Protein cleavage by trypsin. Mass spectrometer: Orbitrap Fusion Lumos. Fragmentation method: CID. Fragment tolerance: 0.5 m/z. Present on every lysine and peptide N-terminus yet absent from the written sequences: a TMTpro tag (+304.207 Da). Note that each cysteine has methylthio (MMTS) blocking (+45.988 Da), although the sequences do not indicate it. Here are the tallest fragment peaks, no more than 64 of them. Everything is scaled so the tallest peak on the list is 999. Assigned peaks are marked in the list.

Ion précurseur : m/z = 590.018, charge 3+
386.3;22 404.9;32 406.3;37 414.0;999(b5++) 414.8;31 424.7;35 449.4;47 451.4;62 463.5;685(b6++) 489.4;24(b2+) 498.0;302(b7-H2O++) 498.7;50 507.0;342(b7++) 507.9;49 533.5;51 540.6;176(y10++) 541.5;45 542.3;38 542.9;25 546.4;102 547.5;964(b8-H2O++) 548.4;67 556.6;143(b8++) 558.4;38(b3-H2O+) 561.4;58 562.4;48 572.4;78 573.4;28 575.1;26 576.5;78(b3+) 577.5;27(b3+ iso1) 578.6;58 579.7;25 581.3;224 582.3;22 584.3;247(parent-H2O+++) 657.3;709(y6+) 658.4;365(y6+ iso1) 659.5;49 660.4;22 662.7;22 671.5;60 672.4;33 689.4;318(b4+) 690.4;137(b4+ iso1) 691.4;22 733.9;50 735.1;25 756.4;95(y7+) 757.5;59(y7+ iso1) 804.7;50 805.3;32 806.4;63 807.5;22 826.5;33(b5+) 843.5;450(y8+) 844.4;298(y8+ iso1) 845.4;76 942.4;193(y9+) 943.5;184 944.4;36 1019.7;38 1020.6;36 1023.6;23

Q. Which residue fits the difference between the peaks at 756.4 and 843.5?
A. The residue mass of serine (S) is 87.0, which matches the gap of 87.1.

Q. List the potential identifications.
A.
  ALSIHVSVPQSGLR, very high, 99%

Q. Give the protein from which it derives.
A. Striated muscle preferentially expressed protein kinase (SPEG, Q15772), residues 267 to 280.

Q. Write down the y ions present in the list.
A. y6, y7, y8, y9 and y10.

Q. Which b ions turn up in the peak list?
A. b2, b3, b4, b5, b6, b7 and b8.

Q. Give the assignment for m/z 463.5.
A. That's b6++ at m/z 463.5, in other words the first 6 residues (ALSIHV), charge 2+.